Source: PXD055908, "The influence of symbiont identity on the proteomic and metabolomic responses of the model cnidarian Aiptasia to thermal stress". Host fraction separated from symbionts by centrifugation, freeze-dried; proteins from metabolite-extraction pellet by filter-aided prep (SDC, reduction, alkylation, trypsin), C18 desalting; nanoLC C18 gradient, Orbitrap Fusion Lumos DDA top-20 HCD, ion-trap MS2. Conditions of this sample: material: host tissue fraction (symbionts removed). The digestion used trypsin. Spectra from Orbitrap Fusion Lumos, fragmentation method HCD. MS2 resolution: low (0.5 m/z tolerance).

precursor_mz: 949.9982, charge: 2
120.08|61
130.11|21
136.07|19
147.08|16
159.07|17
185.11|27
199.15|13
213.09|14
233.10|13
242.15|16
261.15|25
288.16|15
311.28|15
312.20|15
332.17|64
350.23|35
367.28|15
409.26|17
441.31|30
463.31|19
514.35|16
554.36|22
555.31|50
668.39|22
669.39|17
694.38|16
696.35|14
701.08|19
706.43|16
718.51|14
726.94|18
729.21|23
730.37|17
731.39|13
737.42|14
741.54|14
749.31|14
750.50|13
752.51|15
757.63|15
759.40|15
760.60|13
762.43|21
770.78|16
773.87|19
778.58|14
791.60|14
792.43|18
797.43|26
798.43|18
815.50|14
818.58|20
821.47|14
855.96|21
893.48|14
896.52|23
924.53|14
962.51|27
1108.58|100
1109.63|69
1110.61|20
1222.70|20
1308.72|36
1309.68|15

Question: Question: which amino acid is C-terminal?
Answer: Lysine (K).

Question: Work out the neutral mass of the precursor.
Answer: The expression (m/z − 1.00728) × 2 evaluates to 1897.982 Da.

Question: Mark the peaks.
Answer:
147.08,y1 +K
555.31,y4 +FNF
668.39,y5 +I
797.43,y6 +E
896.52,y7 +V
1108.58,y9 +PD
1308.72,y11 +SL
350.23,b3 +TTF
463.31,b4 +L
130.11,y1-17
185.11,b2-18
332.17,b3-18
120.08,imm. F
1109.63,y9 M+1
1309.68,y11 M+1

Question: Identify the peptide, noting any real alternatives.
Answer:
  TTFLQSLPDVEIFNFK - secure, 98%

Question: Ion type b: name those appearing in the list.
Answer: b3 and b4.

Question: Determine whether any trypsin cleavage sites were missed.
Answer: None were missed.

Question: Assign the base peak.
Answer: The peak at m/z 1108.58 is assigned to y9, which represents the last 9 residues (PDVEIFNFK), charge 1+.

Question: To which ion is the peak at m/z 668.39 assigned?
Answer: That peak, m/z 668.39, is y5: the last 5 residues (IFNFK), charge 1+.